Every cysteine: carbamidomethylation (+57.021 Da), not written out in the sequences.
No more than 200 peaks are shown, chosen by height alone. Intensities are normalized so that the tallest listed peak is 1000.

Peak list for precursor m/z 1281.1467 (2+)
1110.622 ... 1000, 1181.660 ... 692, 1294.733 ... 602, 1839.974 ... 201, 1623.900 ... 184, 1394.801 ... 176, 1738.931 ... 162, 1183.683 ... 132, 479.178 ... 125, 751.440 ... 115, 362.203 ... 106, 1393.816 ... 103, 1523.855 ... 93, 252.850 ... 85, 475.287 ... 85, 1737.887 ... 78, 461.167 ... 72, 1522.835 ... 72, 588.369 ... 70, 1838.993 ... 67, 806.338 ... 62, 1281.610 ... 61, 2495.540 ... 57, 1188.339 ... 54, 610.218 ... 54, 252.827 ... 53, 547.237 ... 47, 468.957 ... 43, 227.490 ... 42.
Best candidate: EAYDMLTNTEVLAPVYYILGGTK [secure, 99%]
Molecular formula: C117H181N25O37S; Calculated mass: 2560.2771 Da; Error: +0.7 ppm; Bond coverage: 12 of 22; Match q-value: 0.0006; Protein's organism: Nematostella vectensis; Order not fixed by the main ion series: E1-D4, T7-N8, T9-E10, P14-Y16, G20-K23
Ion assignments: y4 (362.203), b4-H2O (461.167), y5 (475.287), b4 (479.178), y6 (588.369), b5 (610.218), y7 (751.440), b7-H2O (806.338), y10 (1110.622), y11 (1181.660), y12 (1294.733), y13 (1393.816), y15 (1623.900), y17 (1838.993)

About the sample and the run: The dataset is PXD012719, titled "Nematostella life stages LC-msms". The analysed material came from Nematostella vectensis. Peptides were generated by digestion with trypsin. Instrument | Q Exactive. Processing: isotope clusters collapsed and converted to charge 1; other peaks left as measured.